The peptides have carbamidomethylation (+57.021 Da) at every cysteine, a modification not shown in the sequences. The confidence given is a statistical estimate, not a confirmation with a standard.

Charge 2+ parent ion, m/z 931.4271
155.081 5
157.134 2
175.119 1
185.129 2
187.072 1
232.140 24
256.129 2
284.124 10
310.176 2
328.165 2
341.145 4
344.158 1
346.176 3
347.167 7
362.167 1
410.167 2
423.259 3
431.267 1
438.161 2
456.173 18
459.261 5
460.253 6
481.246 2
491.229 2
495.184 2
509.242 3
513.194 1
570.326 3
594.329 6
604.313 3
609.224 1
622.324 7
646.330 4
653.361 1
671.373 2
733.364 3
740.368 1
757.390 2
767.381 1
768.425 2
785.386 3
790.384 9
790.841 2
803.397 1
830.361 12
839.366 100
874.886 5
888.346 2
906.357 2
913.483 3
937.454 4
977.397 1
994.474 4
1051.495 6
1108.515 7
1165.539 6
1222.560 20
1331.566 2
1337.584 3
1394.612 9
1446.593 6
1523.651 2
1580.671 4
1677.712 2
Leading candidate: IAPGEGDGGGGGFGSWLDGR
Reliability: secure, 99%
Molecular formula: C80H116N24O28
Calculated mass: 1860.8391 Da
Precursor mass error: +0.3 ppm
Intensity explained: 78%
Bond coverage: 19 of 19
Neutral mass: 1860.840 Da
Residues the ladder does not order: none
Assigned peaks: 155.08 -> int(PG), 157.13 -> a2, 175.12 -> y1, 185.13 -> b2, 187.07 -> int(GE), 232.14 -> y2, 284.12 -> int(PGE), 341.15 -> int(PGEG), 347.17 -> y3, 456.17 -> int(PGEGD), 460.25 -> y4, 513.19 -> int(PGEGDG), 646.33 -> y5, 733.36 -> y6, 790.38 -> y7, 790.84 -> y17^2, 830.36 -> y18-H2O^2, 839.37 -> y18^2, 874.89 -> y19^2, 937.45 -> y8, 994.47 -> y9, 1051.50 -> y10, 1108.52 -> y11, 1165.54 -> y12, 1222.56 -> y13, 1337.58 -> y14, 1394.61 -> y15, 1523.65 -> y16, 1580.67 -> y17, 1677.71 -> y18

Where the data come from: The sample was sourced from Homo sapiens. The spectra were recorded with HCD fragmentation.